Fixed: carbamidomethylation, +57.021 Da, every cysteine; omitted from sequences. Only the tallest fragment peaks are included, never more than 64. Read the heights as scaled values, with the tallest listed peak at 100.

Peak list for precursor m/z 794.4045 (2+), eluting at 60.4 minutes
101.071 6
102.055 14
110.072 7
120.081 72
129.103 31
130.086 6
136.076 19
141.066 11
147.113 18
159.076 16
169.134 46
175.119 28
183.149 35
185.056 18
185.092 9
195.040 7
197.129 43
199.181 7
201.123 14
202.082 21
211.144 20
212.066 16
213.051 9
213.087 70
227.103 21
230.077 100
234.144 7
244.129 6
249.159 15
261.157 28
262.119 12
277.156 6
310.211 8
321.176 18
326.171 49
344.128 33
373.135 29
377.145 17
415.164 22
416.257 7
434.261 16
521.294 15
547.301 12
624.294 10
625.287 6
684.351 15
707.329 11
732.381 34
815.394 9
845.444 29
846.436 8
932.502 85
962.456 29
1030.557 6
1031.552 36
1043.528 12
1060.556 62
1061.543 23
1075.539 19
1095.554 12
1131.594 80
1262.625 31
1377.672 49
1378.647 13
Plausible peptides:
1. LPDMAQSLNAMAGLR, 99%
PTMs: none | Precursor mass error: +2.2 ppm | Intensity explained: 37% | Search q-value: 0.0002 | Protein: Outer membrane protein beta-barrel domain-containing protein (TPE_1439, S6A8J4) | Protein positions: 184-198 | Order taken from the database: L1-P2, S7-L8, N9-A10, A12-L14
Peak assignments:
101.071 6 imm(Q)
102.055 14 ?
110.072 7 ?
120.081 72 ?
129.103 31 ?
130.086 6 ?
136.076 19 ?
141.066 11 ?
147.113 18 ?
159.076 16 ?
169.134 46 ?
175.119 28 y1
183.149 35 a2
185.056 18 ?
185.092 9 ?
195.040 7 ?
197.129 43 ?
199.181 7 ?
201.123 14 ?
202.082 21 ?
211.144 20 b2
212.066 16 ?
213.051 9 ?
213.087 70 ?
227.103 21 ?
230.077 100 ?
234.144 7 ?
244.129 6 ?
249.159 15 ?
261.157 28 ?
262.119 12 ?
277.156 6 ?
310.211 8 ?
321.176 18 ?
326.171 49 b3
344.128 33 internal-PDM
373.135 29 ?
377.145 17 ?
415.164 22 internal-PDMA
416.257 7 y4
434.261 16 ?
521.294 15 ?
547.301 12 y5
624.294 10 ?
625.287 6 ?
684.351 15 ?
707.329 11 ?
732.381 34 y7
815.394 9 ?
845.444 29 ?
846.436 8 ?
932.502 85 y9
962.456 29 ?
1030.557 6 ?
1031.552 36 ?
1043.528 12 y10-NH3
1060.556 62 y10
1061.543 23 ?
1075.539 19 ?
1095.554 12 ?
1131.594 80 y11
1262.625 31 y12
1377.672 49 y13
1378.647 13 ?

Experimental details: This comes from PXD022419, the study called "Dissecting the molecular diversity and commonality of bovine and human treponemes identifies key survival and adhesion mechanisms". Sample conditions: organism: Treponema pedis; material: cell pellet. Digested with trypsin. What were the spectra measured on? Q Exactive.